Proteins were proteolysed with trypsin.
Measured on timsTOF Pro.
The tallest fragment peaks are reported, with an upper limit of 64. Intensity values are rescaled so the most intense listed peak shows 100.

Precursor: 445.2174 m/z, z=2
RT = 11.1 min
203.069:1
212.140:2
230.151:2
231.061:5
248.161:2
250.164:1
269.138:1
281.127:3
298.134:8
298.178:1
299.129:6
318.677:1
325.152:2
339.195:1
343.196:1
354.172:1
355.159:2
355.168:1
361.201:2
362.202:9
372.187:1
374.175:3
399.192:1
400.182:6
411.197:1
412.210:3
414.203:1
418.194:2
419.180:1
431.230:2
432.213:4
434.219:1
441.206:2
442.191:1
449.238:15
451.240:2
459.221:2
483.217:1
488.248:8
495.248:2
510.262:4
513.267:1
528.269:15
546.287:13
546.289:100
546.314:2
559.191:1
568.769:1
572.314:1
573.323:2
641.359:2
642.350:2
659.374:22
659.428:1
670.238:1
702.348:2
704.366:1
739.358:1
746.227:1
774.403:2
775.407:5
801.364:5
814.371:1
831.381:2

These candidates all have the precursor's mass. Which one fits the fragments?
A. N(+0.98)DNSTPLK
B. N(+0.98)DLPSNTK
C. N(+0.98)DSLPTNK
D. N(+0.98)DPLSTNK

Candidate B. Number of matched b and y ions: 3 for A, 8 for B, 4 for C and 6 for D.

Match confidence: 99%
Ion assignments:
659.374: y6
528.269: y5-H2O
449.238: y4
546.287: y5
362.202: y3
400.182: internal PSNT
231.061: b2
432.213: y4-NH3
248.161: y2
641.359: y6-H2O
431.230: y4-H2O
774.403: y7
642.350: y6-NH3
441.206: b4
230.151: y2-H2O
203.069: a2
298.178: internal LPS